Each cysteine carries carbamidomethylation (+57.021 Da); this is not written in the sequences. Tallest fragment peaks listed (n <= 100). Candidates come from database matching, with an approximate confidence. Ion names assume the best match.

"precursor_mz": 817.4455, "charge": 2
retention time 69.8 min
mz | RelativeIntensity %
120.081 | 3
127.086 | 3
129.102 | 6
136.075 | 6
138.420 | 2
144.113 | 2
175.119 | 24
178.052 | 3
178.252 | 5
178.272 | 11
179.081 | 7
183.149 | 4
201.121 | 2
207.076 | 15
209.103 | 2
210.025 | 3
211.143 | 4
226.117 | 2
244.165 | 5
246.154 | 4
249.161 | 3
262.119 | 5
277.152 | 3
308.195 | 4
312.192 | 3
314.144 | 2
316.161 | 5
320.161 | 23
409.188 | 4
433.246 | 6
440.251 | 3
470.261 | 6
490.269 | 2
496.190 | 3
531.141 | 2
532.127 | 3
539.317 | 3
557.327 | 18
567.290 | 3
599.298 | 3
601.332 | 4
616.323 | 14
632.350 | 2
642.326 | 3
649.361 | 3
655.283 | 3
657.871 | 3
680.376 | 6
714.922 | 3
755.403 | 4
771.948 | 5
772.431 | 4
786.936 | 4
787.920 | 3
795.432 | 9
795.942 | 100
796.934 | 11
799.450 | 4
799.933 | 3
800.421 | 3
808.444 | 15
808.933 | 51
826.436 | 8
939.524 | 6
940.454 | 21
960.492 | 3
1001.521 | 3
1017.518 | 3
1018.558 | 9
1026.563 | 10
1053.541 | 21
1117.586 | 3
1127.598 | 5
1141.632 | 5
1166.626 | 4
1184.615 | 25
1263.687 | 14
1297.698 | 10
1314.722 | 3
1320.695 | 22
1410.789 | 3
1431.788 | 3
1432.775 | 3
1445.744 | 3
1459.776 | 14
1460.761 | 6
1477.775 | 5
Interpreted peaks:
- imm Y, 136.08
- y1, 175.12
- a1, 179.08
- b1, 207.08
- y2, 246.15
- b2, 320.16
- b3, 433.25
- y8-NH3 2+, 470.26
- b4, 490.27
- y5-NH3, 599.30
- y11 2+, 601.33
- y5, 616.32
- y12-NH3 2+, 649.36
- y12 2+, 657.87
- y6-NH3, 755.40
- y6, 772.43
- p-H2O 2+, 808.44
- p-NH3 2+, 808.93
- y7-NH3, 826.44
- y8-NH3, 939.52
- b9, 1018.56
- y9-NH3, 1026.56
- y10-NH3, 1127.60
- y11-NH3, 1184.62
- y12-NH3, 1297.70
- y12, 1314.72
- y13-NH3, 1410.79
- a13, 1431.79
- b13, 1459.78
Call: (+43.01)-YLLGTSLARPCIAR (confidence 90%)
PTMs: carbamylation on the N-terminus
Molecular formula: C71H120N22O20S
Calculated mass: 1632.8770 Da
Precursor mass error: -0.3 ppm
Protein: Argininosuccinate synthase (Ass1, P16460)
Location: 87-100
Taxon: Mus musculus
Measured neutral mass: 1632.876 Da

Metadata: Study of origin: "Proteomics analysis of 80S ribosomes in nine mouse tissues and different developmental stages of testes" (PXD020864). Sample species: Mus musculus. Conditions of this sample: material: kidney; time: adult; extract: 80S ribosome (monosome) proteins. Digestion enzyme: trypsin. Instrument used: Orbitrap Fusion Lumos. Fragmentation used: HCD.